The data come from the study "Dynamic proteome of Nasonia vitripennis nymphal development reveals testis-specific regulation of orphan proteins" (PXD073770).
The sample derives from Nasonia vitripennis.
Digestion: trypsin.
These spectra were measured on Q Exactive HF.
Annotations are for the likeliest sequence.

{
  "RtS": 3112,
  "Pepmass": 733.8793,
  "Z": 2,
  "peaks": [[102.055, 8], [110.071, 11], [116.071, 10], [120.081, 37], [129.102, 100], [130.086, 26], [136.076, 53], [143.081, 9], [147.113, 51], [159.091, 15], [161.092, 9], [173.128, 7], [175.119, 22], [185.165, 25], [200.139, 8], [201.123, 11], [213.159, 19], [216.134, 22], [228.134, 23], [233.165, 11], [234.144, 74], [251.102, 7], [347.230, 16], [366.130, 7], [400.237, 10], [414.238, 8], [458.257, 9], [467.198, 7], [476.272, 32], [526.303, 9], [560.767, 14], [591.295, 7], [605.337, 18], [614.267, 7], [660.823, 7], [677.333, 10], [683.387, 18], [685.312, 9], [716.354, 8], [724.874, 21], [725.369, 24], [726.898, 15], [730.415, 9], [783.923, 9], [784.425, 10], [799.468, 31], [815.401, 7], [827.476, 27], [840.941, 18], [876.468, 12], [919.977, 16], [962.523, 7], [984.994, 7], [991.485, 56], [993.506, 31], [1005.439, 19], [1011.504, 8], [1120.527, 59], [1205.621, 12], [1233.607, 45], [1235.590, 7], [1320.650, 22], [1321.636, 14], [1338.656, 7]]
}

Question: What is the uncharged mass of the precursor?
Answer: The calculation (m/z − 1.00728) × 2 returns 1465.744 Da.

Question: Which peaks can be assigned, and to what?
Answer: 147.113 -> y(1)+ +K, 234.144 -> y(2)+ +S, 347.230 -> y(3)+ +L, 476.272 -> y(4)+ +E, 591.295 -> y(5)+ +D, 1011.504 -> y(8)+ +RYT, 677.333 -> y(11)++ +NLD, 228.134 -> b(2)+ +LN, 991.485 -> b(8)+, 1120.527 -> b(9)+ +E, 560.767 -> b(9)++, 1233.607 -> b(10)+ +L, 1320.650 -> b(11)+ +S, 660.823 -> b(11)++, 129.102 -> y(1)-H2O+, 130.086 -> y(1)-NH3+, 216.134 -> y(2)-H2O+, 458.257 -> y(4)-H2O+, 993.506 -> y(8)-H2O+, 200.139 -> a(2)+, 1205.621 -> a(10)+, 724.874 -> precursor-H2O++, 725.369 -> precursor-NH3++, 173.128 -> internal LS-CO, 201.123 -> internal LS, 102.055 -> immonium E, 136.076 -> immonium Y

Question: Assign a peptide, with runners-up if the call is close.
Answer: LNLDRYTDELSK
Match probability: 99%

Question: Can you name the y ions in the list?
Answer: y1, y2, y3, y4, y5, y8 and y11.

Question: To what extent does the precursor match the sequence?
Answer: A theoretical m/z of 733.8779 puts the error at +1.9 ppm.

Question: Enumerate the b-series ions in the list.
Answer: b2, b8, b9, b10 and b11.

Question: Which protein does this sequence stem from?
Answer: Malic enzyme (A0A7M7LK23), residues 150 to 161; the same sequence is also encoded elsewhere (other genes: 1).